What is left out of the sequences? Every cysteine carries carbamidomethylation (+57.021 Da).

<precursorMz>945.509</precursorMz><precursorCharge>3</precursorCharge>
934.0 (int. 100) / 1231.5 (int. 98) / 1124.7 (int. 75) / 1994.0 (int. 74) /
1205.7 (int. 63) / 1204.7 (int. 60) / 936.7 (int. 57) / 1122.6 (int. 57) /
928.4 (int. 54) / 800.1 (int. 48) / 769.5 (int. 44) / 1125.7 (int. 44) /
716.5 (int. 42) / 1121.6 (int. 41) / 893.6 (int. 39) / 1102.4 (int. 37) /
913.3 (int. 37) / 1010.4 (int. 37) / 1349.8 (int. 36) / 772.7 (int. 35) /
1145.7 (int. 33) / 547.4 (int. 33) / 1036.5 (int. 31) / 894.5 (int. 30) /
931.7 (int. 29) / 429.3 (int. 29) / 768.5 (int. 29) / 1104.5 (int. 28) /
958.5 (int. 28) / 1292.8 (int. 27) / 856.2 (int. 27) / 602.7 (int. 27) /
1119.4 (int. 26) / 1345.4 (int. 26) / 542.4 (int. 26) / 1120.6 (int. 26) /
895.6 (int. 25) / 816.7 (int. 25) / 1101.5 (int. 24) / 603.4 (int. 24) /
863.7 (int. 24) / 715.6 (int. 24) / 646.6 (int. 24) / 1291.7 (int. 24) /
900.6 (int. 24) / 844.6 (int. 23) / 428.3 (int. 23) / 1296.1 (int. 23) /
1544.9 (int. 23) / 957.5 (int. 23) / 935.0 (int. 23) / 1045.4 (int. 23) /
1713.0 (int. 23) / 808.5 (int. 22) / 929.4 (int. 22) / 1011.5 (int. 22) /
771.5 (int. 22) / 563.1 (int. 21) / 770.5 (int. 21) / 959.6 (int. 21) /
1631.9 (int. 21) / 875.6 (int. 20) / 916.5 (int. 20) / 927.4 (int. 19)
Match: LGTPAEISAAVCFLLSPAAAFISGETLK (prob. 90%)
Chemical formula: C129H208N30O39S | Explained intensity: 20% | Bond coverage: 7 of 27 | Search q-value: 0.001 | Precursor neutral mass: 2833.505 Da
Peak identities: 547.4 -> y5, 646.6 -> y13++, 769.5 -> b8, 770.5 -> b8 13C, 772.7 -> b15++, 893.6 -> b10-H2O, 913.3 -> y17++, 1010.4 -> b11, 1011.5 -> b11 13C, 1036.5 -> y10, 1101.5 -> b22++, 1204.7 -> y12, 1291.7 -> y13

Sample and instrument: The origin of the sample is Magallana gigas. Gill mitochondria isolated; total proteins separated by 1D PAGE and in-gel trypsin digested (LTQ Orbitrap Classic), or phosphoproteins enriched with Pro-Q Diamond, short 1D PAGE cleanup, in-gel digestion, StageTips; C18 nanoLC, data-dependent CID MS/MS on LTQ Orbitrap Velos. Experimental condition: material: gill mitochondria; extract: phosphoprotein-enriched mitochondrial proteins. For digestion, trypsin was used. The fragment scans are low resolution (about ±0.5 m/z).